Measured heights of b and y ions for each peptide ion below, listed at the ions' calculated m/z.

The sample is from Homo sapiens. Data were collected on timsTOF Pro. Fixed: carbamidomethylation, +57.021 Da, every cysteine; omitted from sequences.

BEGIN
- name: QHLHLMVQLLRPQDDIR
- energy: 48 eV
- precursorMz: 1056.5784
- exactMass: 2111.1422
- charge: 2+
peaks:
266.125:999 <b2>
288.203:711 <y2>
403.230:598 <y3>
518.257:556 <y4>
1100.603:302 <b9>
1253.696:197 <y10>
END

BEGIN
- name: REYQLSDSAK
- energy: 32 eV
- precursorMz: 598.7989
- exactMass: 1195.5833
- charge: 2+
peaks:
305.182:688 <y3>
420.209:999 <y4>
577.273:644 <b4>
690.357:673 <b5>
777.389:319 <b6>
892.416:434 <b7>
979.448:181 <b8>
1050.485:369 <b9>
END

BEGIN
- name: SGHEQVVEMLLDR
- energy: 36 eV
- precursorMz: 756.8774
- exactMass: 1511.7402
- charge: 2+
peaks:
282.120:425 <b3>
290.146:634 <y2>
411.162:957 <b4>
516.314:479 <y4>
539.221:999 <b5>
638.289:508 <b6>
647.354:401 <y5>
737.358:497 <b7>
776.397:215 <y6>
866.400:299 <b8>
875.466:759 <y7>
974.534:431 <y8>
997.441:335 <b9>
1102.593:437 <y9>
1110.525:215 <b10>
1231.635:377 <y10>
END

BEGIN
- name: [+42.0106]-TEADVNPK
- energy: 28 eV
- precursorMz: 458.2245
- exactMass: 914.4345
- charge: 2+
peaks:
358.208:681 <y3>
457.277:488 <y4>
572.304:899 <y5>
643.341:540 <y6>
772.384:999 <y7>
END

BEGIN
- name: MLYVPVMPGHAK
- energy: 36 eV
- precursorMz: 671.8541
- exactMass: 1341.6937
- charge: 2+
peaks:
245.132:569 <b2>
355.209:553 <y3>
408.195:521 <b3>
507.264:580 <b4>
509.283:509 <y5>
640.324:336 <y6>
703.385:336 <b6>
739.392:249 <y7>
836.445:999 <y8>
935.513:103 <y9>
1098.576:170 <y10>
1211.661:217 <y11>
END

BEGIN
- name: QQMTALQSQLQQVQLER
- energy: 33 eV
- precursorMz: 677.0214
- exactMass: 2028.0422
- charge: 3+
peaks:
489.213:999 <b4>
545.304:599 <y4>
560.250:278 <b5>
644.373:350 <y5>
673.334:389 <b6>
772.431:455 <y6>
801.392:350 <b7>
888.424:666 <b8>
900.490:483 <y7>
1013.574:450 <y8>
1228.664:300 <y10>
END

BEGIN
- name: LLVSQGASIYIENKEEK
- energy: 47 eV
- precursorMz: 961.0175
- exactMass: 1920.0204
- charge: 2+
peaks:
227.175:473 <b2>
405.198:578 <y3>
413.276:519 <b4>
533.293:508 <y4>
541.334:421 <b5>
598.356:485 <b6>
647.336:421 <y5>
669.393:941 <b7>
756.425:352 <b8>
776.378:999 <y6>
869.509:393 <b9>
889.463:664 <y7>
1052.526:410 <y8>
1165.610:375 <y9>
1252.642:358 <y10>
1323.679:300 <y11>
1380.701:300 <y12>
1595.791:462 <y14>
END

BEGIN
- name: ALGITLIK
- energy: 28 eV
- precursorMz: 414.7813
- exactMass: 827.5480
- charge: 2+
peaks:
242.150:385 <b3>
260.197:430 <y2>
373.281:366 <y3>
474.329:391 <y4>
569.366:283 <b6>
587.413:286 <y5>
644.434:999 <y6>
757.518:162 <y7>
END

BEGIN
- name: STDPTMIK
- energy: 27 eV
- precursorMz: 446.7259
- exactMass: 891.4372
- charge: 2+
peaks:
391.237:443 <y3>
401.167:999 <b4>
492.285:778 <y4>
589.338:512 <y5>
704.365:285 <y6>
805.412:280 <y7>
END

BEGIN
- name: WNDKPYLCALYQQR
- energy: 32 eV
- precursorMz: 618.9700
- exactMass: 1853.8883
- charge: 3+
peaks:
526.271:787 <y8++>
594.299:769 <y4>
641.304:80 <b5>
707.383:681 <y5>
778.421:601 <y6>
917.452:628 <b7>
938.451:725 <y7>
1051.535:999 <y8>
1311.651:424 <y10>
END

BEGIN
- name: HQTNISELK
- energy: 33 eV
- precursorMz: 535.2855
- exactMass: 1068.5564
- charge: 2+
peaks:
260.197:486 <y2>
266.125:556 <b2>
367.172:767 <b3>
389.239:616 <y3>
476.271:519 <y4>
481.215:913 <b4>
589.356:605 <y5>
594.299:594 <b5>
681.331:540 <b6>
703.398:551 <y6>
804.446:999 <y7>
810.374:837 <b7>
923.458:162 <b8>
932.505:508 <y8>
END

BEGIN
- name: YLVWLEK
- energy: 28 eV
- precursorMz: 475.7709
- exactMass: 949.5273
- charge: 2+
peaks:
389.239:999 <y3>
575.319:447 <y4>
674.387:585 <y5>
675.386:658 <b5>
787.471:536 <y6>
END

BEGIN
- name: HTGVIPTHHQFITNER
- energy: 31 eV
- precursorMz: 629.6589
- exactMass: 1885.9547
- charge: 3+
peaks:
395.204:888 <b4>
490.757:314 <b9++>
508.288:475 <b5>
522.765:839 <y8++>
591.294:697 <y9++>
632.336:666 <y5>
690.344:697 <y11++>
706.388:265 <b7>
746.886:401 <y12++>
779.405:999 <y6>
824.931:197 <y14++>
843.447:278 <b8>
856.929:512 <b15++>
875.455:882 <y15++>
907.463:752 <y7>
1044.522:222 <y8>
1181.581:327 <y9>
END

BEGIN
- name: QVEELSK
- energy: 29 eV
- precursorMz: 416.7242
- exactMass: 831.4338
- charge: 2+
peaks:
234.145:711 <y2>
347.229:443 <y3>
476.271:633 <y4>
605.314:999 <y5>
686.336:626 <b6>
704.383:317 <y6>
END